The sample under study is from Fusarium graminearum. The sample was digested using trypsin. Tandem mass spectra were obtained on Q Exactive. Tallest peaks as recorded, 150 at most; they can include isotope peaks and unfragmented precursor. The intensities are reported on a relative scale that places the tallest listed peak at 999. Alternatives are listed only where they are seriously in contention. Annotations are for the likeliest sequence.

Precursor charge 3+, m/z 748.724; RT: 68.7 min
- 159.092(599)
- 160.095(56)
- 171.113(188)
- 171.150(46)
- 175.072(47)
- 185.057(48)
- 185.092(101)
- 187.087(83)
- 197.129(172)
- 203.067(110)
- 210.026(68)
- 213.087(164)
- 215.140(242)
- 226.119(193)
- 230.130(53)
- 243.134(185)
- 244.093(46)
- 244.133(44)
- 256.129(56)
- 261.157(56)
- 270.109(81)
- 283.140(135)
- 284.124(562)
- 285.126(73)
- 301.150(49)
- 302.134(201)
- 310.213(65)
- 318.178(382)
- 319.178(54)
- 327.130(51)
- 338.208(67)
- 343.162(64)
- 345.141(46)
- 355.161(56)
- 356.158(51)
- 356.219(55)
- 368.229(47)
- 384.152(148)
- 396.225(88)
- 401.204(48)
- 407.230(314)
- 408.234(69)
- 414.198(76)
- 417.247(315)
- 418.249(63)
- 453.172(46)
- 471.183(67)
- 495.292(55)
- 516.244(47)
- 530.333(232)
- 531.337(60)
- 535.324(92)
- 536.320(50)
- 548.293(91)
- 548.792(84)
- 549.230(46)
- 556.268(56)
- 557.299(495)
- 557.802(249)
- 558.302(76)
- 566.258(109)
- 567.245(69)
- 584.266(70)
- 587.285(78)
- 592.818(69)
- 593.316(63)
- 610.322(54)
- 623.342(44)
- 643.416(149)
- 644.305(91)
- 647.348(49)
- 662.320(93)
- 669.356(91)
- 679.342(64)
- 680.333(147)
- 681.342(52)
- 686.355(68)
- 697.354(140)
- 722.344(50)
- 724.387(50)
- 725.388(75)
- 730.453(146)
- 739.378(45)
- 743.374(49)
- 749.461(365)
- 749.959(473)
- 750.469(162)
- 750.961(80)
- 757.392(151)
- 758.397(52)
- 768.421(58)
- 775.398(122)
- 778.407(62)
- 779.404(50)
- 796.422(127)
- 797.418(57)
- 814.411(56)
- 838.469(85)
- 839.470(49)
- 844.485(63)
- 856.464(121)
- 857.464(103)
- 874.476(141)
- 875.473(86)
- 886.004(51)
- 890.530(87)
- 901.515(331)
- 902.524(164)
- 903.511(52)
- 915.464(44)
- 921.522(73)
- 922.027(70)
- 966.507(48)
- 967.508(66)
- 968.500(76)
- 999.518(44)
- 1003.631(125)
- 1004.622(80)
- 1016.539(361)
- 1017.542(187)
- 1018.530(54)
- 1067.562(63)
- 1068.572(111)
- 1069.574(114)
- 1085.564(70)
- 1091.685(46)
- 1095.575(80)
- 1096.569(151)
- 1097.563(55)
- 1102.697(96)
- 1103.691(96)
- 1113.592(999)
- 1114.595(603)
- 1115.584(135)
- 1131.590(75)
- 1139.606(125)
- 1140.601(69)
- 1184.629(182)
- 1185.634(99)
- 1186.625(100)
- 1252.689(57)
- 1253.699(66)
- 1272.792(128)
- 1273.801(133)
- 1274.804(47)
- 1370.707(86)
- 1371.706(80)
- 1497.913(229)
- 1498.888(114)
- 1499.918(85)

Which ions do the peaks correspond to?
y11: 1113.592
y11 iso1: 1114.595
immonium W: 159.092
int. APD: 284.124
y11(2+): 557.299
y3: 318.178
y10: 1016.539
y9: 901.515
y4: 417.247
y11(2+) iso1: 557.802
int. TL: 215.140
y5: 530.333
b2: 171.113
y10 iso1: 1017.542
y12: 1184.629
int. TL-H2O: 197.129
int. PD: 213.087
y9 iso1: 902.524
b8-H2O: 757.392
y11-NH3: 1096.569
y6: 643.416
int. PDGN: 384.152
y7: 730.453
b9: 874.476
b8: 775.398
b9-H2O: 856.464
b9-H2O iso1: 857.464
int. PD-CO: 185.092
y12 iso1: 1185.634
b7: 662.320
b7-H2O: 644.305
y11-H2O(2+): 548.293
b9 iso1: 875.473
y13: 1370.707
y11-H2O(2+) iso1: 548.792
int. PDG: 270.109
y13 iso1: 1371.706
y11-H2O: 1095.575
y11(2+) iso2: 558.302
b5: 414.198
b11: 1131.590
int. APD iso1: 285.126
int. PDGNSL: 584.266
y21-NH3(2+): 1085.564
y12(2+): 592.818
int. PDGNS: 471.183
b4: 343.162
y4 iso1: 418.249
y12(2+) iso1: 593.316
y8: 844.485
y5 iso1: 531.337
y2: 261.157
immonium W iso1: 160.095
y11-NH3 iso1: 1097.563
y3 iso1: 319.178
b8-H2O iso1: 758.397
y3-NH3: 301.150
int. GDA: 244.093
y10-NH3: 999.518
y2-NH3: 244.133

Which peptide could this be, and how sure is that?
GLGDAFTLVWAPDGNSLLVGNK
Confidence: very high

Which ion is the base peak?
For m/z 1113.592, the assignment is y11: the last 11 residues (PDGNSLLVGNK), charge 1+.

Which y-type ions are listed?
y2, y3, y4, y5, y6, y7, y8, y9, y10, y11, y12 and y13.